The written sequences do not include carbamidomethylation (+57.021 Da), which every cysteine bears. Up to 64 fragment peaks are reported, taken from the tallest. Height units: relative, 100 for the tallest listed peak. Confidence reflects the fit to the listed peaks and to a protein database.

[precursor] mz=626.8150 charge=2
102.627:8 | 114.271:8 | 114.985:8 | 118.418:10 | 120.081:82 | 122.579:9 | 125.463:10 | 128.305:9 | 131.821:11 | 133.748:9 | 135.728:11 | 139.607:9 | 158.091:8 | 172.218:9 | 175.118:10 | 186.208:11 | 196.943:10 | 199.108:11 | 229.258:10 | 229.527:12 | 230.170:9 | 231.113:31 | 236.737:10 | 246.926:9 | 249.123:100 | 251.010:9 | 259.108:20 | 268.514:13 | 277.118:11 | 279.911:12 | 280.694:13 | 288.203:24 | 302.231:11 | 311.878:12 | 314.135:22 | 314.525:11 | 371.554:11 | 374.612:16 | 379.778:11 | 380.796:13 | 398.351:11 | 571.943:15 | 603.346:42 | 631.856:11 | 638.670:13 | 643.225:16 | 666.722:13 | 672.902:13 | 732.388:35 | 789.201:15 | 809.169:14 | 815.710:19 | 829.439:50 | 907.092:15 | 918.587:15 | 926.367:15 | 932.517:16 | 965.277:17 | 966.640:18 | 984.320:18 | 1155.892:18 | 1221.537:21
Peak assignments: 175.118 y1 | 288.203 y2 | 603.346 y5 | 732.388 y6 | 829.439 y7 | 277.118 b2 | 158.091 y1-NH3 | 259.108 b2-H2O | 249.123 a2 | 314.135 int(PES) | 120.081 Imm-F
Shortlist: {"EFFPESVEIR": "99%"}
Mods: none
Calculated mass: 1251.6136 Da
Share of listed intensity explained: 38%
Cleavages seen: 6 of 9
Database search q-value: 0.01
Measured neutral mass: 1251.615 Da
Order not shown by the fragments: E1-F2, S6-E8

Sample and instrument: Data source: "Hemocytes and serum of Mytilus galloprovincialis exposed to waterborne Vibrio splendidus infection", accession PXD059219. Species: Mytilus galloprovincialis. Mediterranean mussels were challenged with waterborne Vibrio splendidus for 24 hours and hemolymph proteomes were compared with unchallenged controls. Hemocytes and serum were analysed separately, each as a TMT 10-plex of 5 control and 5 infected pools, fractionated into 8 high-pH fractions. Sample details: run type: fraction series; material: hemocytes; tmt mix: 5 control and 5 Vibrio splendidus infected pools; fraction: high pH fraction 2. Protease for the digest: trypsin. Spectrometer: LTQ Orbitrap Elite.